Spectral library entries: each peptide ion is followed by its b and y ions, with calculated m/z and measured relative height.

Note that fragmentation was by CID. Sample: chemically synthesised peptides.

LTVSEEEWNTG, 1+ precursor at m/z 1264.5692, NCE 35
477.2092	2	y(4)
530.2820	2	b(5)
606.2518	2	y(5)
659.3246	4	b(6)
735.2944	2	y(6)
788.3672	15	b(7)
864.3370	1	y(7)
951.3690	8	y(8)
974.4465	35	b(8)
1050.4375	4	y(9)
1088.4895	35	b(9)
1151.4851	3	y(10)
1189.5371	100	b(10)

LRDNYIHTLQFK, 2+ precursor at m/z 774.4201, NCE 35
270.1924	7	b(2)
294.1812	22	y(2)
385.2194	17	b(3)
387.2189	5	y(6)++
422.2398	15	y(3)
456.7379	5	b(7)++
499.2623	12	b(4)
507.2618	20	b(8)++
525.2925	2	y(8)++
535.3239	27	y(4)
563.8038	15	b(9)++
582.3140	5	y(9)++
627.8331	93	b(10)++
636.3715	39	y(5)
639.8275	5	y(10)++
662.3256	29	b(5)
701.3673	100	b(11)++
717.8781	15	y(11)++
886.5145	10	y(7)
912.4686	61	b(7)
1013.5163	22	b(8)
1049.5779	5	y(8)
1126.6003	51	b(9)
1163.6207	15	y(9)
1254.6589	46	b(10)
1278.6477	10	y(10)
1401.7274	7	b(11)

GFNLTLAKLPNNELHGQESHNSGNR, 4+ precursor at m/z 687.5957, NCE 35
319.1401	4	b(3)
386.1783	4	y(7)++
408.1818	2	y(11)+++
432.2242	3	b(4)
433.2154	3	y(4)
526.9050	3	y(14)+++
533.2719	3	b(5)
543.2396	5	y(10)++
547.2583	4	y(5)
585.3375	1	b(11)++
597.2702	17	y(16)+++
611.7690	7	y(11)++
616.6636	1	b(17)+++
634.9649	13	y(17)+++
642.3589	1	b(12)++
646.3559	3	b(6)
668.3110	8	y(12)++
677.6632	14	y(18)+++
701.3422	5	y(19)+++
717.3930	2	b(7)
732.8323	5	y(13)++
734.3748	4	b(20)+++
739.0369	11	y(20)+++
763.4223	1	b(14)++
771.3492	1	y(7)
772.7195	100	y(21)+++
789.8538	2	y(14)++
810.4142	5	y(22)+++
831.9517	2	b(15)++
845.4880	2	b(8)
846.8753	6	y(15)++
848.4285	19	y(23)+++
895.4017	29	y(16)++
951.9437	9	y(17)++
958.5720	3	b(9)
989.0131	5	b(18)++
1015.9912	1	y(18)++
1051.5098	2	y(19)++
1085.4719	1	y(10)

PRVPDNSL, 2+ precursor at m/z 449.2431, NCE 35
132.1019	6	y(1)
219.1339	26	y(2)
254.1611	23	b(2)
283.1583	3	b(5)++
333.1768	12	y(3)
340.1797	17	b(6)++
353.2296	38	b(3)
383.6957	100	b(7)++
545.2566	30	y(5)
565.3093	43	b(5)
644.3250	22	y(6)
679.3522	51	b(6)
766.3842	45	b(7)

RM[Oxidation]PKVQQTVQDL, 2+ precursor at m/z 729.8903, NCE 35
304.1438	10	b(2)
375.1874	11	y(3)
442.7422	5	b(7)++
474.2558	4	y(4)
493.2660	4	b(8)++
529.2915	10	b(4)
542.8002	12	b(9)++
575.3035	14	y(5)
578.3220	1	y(10)++
606.8295	28	b(10)++
628.3599	23	b(5)
664.3430	100	b(11)++
703.3621	7	y(6)
756.4185	11	b(6)
831.4207	10	y(7)
884.4771	14	b(7)
930.4891	3	y(8)
985.5248	6	b(8)
1084.5931	34	b(9)
1155.6368	11	y(10)
1302.6722	2	y(11)

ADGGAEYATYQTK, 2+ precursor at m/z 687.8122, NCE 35
244.0928	1	b(3)
248.1605	7	y(2)
301.1143	7	b(4)
372.1514	10	b(5)
376.2191	13	y(3)
437.7189	2	y(7)++
501.1940	21	b(6)
502.2402	5	y(8)++
539.2824	39	y(4)
566.2695	1	y(10)++
594.7802	22	y(11)++
640.3301	63	y(5)
652.2937	3	y(12)++
664.2573	27	b(7)
711.3672	85	y(6)
735.2944	22	b(8)
836.3421	15	b(9)
874.4305	100	y(7)
999.4054	10	b(10)
1003.4731	63	y(8)
1074.5103	12	y(9)
1127.4640	12	b(11)
1131.5317	6	y(10)
1188.5531	7	y(11)
1228.5117	7	b(12)

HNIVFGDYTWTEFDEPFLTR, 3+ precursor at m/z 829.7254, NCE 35
276.1666	9	y(2)
317.1896	2	y(5)++
365.1932	5	b(3)
389.2507	10	y(3)
439.2243	3	y(7)++
464.2616	7	b(4)
473.7245	3	b(8)++
512.7585	10	y(8)++
524.2484	16	b(9)++
536.3191	10	y(4)
577.2798	3	y(9)++
611.3300	14	b(5)
617.2880	10	b(10)++
627.8037	14	y(10)++
633.3719	100	y(5)
668.3515	16	b(6)
720.8433	26	y(11)++
732.3331	33	b(12)++
762.4145	36	y(6)
771.3672	12	y(12)++
783.3784	19	b(7)
805.8674	34	b(13)++
852.8989	9	y(13)++
863.3808	16	b(14)++
877.4414	41	y(7)
910.4123	2	y(14)++
927.9021	52	b(15)++
938.9230	7	y(15)++
946.4418	17	b(8)
976.4285	9	b(16)++
1012.4573	12	y(16)++
1024.5098	43	y(8)
1047.4894	14	b(9)
1049.9626	17	b(17)++
1061.9915	3	y(17)++
1106.5048	48	b(18)++
1118.5334	5	y(18)++
1153.5524	26	y(9)
1157.0286	19	b(19)++
1175.5549	3	y(19)++
1233.5687	29	b(10)
1254.6001	14	y(10)
1334.6165	9	b(11)
1440.6794	3	y(11)
1463.6591	3	b(12)
1725.7544	3	b(14)

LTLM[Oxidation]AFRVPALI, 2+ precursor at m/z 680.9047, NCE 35
245.1860	4	y(2)
413.2758	32	y(4)
475.2585	3	b(4)
512.3442	11	y(5)
523.2968	4	b(9)++
546.2956	14	b(5)
558.8154	35	b(10)++
573.8388	10	y(10)++
615.3574	100	b(11)++
624.3627	5	y(11)++
668.4454	6	y(6)
693.3640	2	b(6)
815.5138	6	y(7)
849.4651	13	b(7)
886.5509	6	y(8)
948.5335	57	b(8)
1033.5863	3	y(9)
1116.6234	10	b(10)
1229.7075	2	b(11)